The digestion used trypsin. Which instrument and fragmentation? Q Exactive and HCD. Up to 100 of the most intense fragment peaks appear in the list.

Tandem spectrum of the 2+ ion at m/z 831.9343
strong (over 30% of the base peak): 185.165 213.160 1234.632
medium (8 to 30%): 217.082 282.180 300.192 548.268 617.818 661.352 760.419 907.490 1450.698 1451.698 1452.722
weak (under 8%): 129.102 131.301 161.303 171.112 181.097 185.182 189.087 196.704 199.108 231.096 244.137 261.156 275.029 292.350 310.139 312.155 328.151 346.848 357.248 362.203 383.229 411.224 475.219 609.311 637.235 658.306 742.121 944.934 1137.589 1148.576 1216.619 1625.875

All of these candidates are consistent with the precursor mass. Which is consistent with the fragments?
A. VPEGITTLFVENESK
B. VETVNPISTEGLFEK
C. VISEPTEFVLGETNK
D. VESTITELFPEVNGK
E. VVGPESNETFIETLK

Chosen: C (VISEPTEFVLGETNK).

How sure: confident
What each peak is: 261.156: y2 | 362.203: y3 | 548.268: y5 | 661.352: y6 | 760.419: y7 | 907.490: y8 | 1137.589: y10 | 1234.632: y11 | 617.818: y11(2+) | 1450.698: y13 | 213.160: b2 | 300.192: b3 | 129.102: y1-H2O | 1216.619: y11-H2O | 609.311: y11-NH3(2+) | 282.180: b3-H2O | 411.224: b4-H2O | 185.165: a2 | 171.112: int(LG) | 181.097: int(PT-H2O) | 189.087: int(SE-CO) | 199.108: int(PT) | 217.082: int(SE) | 231.096: int(TE) | 310.139: int(EPT-H2O) | 328.151: int(EPT) | 475.219: int(PTEF) | 1451.698: y13+i